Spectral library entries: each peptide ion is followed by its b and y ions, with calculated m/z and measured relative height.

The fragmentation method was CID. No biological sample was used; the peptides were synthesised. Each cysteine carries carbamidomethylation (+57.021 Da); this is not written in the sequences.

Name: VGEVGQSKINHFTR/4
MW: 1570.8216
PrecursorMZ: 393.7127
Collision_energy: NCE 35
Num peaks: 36
138.587 1 y2 2+
157.097 48 b2
175.119 2 y1
187.436 16 y4 3+
212.121 2 y3 2+
225.450 1 y5 3+
263.145 1 y6 3+
276.167 13 y2
280.651 7 y4 2+
286.140 26 b3
334.854 4 y8 3+
377.540 4 y9 3+
383.872 16 b11 3+
385.208 85 b4
423.235 28 y3
429.570 2 y11 3+
432.895 10 b12 3+
442.230 1 b5
449.753 2 b9 2+
458.262 6 y7 2+
501.778 35 y8 2+
560.294 5 y4
565.807 6 y9 2+
570.288 2 b6
575.304 6 b11 2+
594.318 100 y10 2+
643.852 50 y11 2+
657.320 1 b7
674.337 3 y5
708.373 1 y12 2+
785.415 1 b8
787.421 1 y6
898.499 1 b9
915.516 1 y7
1002.548 1 y8
1012.542 1 b10

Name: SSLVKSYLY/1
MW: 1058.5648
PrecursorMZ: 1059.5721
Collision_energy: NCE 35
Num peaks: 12
295.165 1 y2
387.224 10 b4
458.229 1 y3
515.319 6 b5
545.261 1 y4
602.351 16 b6
673.356 19 y5
765.414 30 b7
772.424 7 y6
878.498 100 b8
885.508 3 y7
972.540 1 y8

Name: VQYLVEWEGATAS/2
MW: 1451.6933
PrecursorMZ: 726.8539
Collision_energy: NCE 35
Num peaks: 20
228.134 1 b2
278.135 1 y3
349.172 1 y4
391.198 5 b3
406.193 6 y5
504.282 9 b4
535.236 16 y6
603.350 79 b5
721.315 1 y7
732.393 6 b6
850.358 100 y8
918.472 23 b7
949.426 13 y9
1047.515 16 b8
1062.510 6 y10
1104.536 1 b9
1175.573 10 b10
1225.573 4 y11
1276.621 6 b11
1347.658 1 b12

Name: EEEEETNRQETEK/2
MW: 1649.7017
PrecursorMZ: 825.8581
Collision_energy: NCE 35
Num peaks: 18
259.092 6 b2
377.203 12 y3
388.135 14 b3
567.773 13 y9 2+
632.294 42 y10 2+
634.304 5 y5
688.284 9 b11 2+
696.815 100 y11 2+
752.805 64 b12 2+
761.337 71 y12 2+
790.405 93 y6
904.448 13 y7
1005.496 18 y8
1017.412 25 b8
1134.539 34 y9
1263.581 8 y10
1504.603 49 b12
1521.666 13 y12

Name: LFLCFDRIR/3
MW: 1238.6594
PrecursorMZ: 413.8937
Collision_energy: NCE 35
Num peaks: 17
175.119 1 y1
222.656 2 y3 2+
261.160 55 b2
280.169 1 y4 2+
288.203 1 y2
353.703 3 y5 2+
374.244 4 b3
444.304 3 y3
476.739 1 b7 2+
533.281 1 b8 2+
534.274 1 b4
559.331 1 y4
563.795 100 y8 2+
681.343 1 b5
706.399 1 y5
796.370 1 b6
952.471 1 b7